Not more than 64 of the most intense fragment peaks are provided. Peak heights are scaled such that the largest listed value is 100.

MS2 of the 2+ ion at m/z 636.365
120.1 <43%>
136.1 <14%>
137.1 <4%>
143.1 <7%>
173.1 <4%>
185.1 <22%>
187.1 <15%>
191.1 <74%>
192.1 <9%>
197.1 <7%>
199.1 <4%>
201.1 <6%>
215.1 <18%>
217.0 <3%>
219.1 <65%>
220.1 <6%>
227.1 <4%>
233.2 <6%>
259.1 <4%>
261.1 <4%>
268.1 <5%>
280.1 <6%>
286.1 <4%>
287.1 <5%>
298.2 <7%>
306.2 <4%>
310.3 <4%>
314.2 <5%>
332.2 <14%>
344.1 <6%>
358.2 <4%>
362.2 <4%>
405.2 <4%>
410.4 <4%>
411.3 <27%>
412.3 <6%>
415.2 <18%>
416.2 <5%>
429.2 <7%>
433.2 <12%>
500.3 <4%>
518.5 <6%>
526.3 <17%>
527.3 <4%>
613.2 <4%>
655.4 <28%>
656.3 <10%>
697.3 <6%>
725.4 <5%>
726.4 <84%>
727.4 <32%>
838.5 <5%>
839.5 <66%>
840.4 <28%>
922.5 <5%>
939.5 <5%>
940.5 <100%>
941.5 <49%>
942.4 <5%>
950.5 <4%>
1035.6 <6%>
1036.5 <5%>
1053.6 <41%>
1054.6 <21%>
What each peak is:
  120.1 imm(F)
  185.1 y1
  191.1 a2
  201.1 b2-H2O
  219.1 b2
  280.1 y2-H2O
  298.2 y2
  314.2 b3-H2O
  332.2 b3
  405.2 a4
  411.3 y3
  412.3 y3 13C
  415.2 b4-H2O
  433.2 b4
  526.3 y4
  655.4 y5
  656.3 y5 13C
  726.4 y6
  727.4 y6 13C
  839.5 y7
  840.4 y7 13C
  922.5 y8-H2O
  940.5 y8
  941.5 y8 13C
  1035.6 y9-H2O
  1053.6 y9
  1054.6 y9 13C
Candidate: AFLTLAEDILR[Label:13C(6)15N(4)]
Chance of being right: 0.99
Modifications: a heavy SILAC label on R11
Calculated mass: 1270.7161 Da
Intensity explained: 79%
Protein's organism: Homo sapiens
Neutral mass: 1270.715 Da
Order taken from the database: A1-F2

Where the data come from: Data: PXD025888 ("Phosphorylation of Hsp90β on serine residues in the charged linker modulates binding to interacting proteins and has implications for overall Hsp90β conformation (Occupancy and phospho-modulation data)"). The biological source of the sample is Homo sapiens. Analysis was carried out on Orbitrap Fusion. The fragment scans are low resolution (about ±0.5 m/z).